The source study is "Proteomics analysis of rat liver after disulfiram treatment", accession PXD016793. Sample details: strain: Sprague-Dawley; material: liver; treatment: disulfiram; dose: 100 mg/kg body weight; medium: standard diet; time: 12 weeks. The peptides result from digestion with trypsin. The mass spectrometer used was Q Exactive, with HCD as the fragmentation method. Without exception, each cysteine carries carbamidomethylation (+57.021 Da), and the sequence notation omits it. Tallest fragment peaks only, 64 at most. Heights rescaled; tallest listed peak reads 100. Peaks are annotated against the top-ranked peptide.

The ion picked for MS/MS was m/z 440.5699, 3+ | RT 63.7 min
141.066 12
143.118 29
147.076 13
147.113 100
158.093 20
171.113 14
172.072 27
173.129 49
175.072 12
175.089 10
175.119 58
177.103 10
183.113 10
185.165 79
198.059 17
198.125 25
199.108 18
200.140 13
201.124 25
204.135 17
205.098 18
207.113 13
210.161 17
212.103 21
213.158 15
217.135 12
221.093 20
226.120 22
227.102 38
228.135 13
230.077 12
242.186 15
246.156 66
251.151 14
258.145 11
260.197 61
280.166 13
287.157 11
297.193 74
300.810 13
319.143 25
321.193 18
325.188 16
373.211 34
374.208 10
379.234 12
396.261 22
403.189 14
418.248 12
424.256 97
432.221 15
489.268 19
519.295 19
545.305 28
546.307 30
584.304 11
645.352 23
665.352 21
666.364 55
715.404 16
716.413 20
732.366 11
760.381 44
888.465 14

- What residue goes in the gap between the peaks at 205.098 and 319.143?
  The match is asparagine (N): gap 114.045, residue mass 114.043.

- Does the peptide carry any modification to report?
  No, none.

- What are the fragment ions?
  * 147.113 = y(1) +K
* 260.197 = y(2) +I
* 489.268 = y(4) +ND
* 645.352 = y(6) +GV
* 760.381 = y(7) +D
* 888.465 = y(8) +K
* 205.098 = b(2) +FG
* 319.143 = b(3) +N
* 432.221 = b(4) +L
* 732.366 = b(7) +KDG
* 242.186 = y(2)-H2O
* 177.103 = a(2)

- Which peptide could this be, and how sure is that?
  FGNLKDGVNDIK (very strong, 99%)

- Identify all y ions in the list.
  y1, y2, y4, y6, y7 and y8.

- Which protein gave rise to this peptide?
  cAMP-dependent protein kinase catalytic subunit beta (Prkacb, Q05759), residues 265 to 276.

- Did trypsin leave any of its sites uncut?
  The enzyme failed to cut after K5, giving a count of 1.